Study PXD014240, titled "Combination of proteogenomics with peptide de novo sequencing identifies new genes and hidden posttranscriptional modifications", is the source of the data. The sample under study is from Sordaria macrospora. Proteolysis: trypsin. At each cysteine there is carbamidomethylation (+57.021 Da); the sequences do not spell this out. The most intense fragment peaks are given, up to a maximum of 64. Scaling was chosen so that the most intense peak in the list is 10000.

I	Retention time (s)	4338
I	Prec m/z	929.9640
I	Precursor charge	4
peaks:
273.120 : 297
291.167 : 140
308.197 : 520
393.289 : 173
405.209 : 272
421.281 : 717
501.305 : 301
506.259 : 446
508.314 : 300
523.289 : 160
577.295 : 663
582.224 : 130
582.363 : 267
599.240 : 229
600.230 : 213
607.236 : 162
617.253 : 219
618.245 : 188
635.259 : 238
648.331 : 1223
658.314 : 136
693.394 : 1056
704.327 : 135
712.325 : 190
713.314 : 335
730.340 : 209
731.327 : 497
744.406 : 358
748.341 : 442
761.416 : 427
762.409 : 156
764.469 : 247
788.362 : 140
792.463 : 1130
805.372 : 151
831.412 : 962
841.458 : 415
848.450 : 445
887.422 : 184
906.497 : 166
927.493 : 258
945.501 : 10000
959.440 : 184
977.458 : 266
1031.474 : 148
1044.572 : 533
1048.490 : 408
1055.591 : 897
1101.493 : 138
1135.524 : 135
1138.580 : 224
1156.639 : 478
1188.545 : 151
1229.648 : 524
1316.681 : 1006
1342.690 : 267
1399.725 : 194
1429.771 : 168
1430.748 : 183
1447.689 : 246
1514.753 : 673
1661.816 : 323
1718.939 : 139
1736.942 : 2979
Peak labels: int SQG 273.12, y3 291.17, int PPL 308.20, y4 405.21, int PPLI 421.28, y5 506.26, int PPLIS 508.31, y6 577.30, b7-H2O 617.25, b7-NH3 618.25, b7 635.26, y7 648.33, b8-H2O 730.34, b8-NH3 731.33, b8 748.34, y8 761.42, y9-NH3 831.41, y9 848.45, y10-H2O 927.49, y10 945.50, b10-H2O 959.44, b10 977.46, b11-NH3 1031.47, y11 1044.57, b11 1048.49, b12 1135.52, b13-H2O 1188.55, y13 1229.65, y14 1316.68, y15 1429.77, y18-H2O 1718.94, y18 1736.94
Top candidate: SNSTSSAITQASASQGGVMTNPPLISGQVPSIAATNSGK
Chance of being right: 90%
PTMs: none; Calculated monoisotopic mass: 3715.8323 Da; Precursor error: -1.5 ppm; Matched intensity: 71%; Bond coverage: 18 of 38; Protein match: CAC2 (cac2, A0A8S9A1E3); Position in protein: 620-658; Taxon: Sordaria macrospora; Measured neutral mass: 3715.827 Da; Residues whose order the peaks leave open: S1-A7, T9-Q10, A13-N21, P22-L24, G27-Q28, S37-K39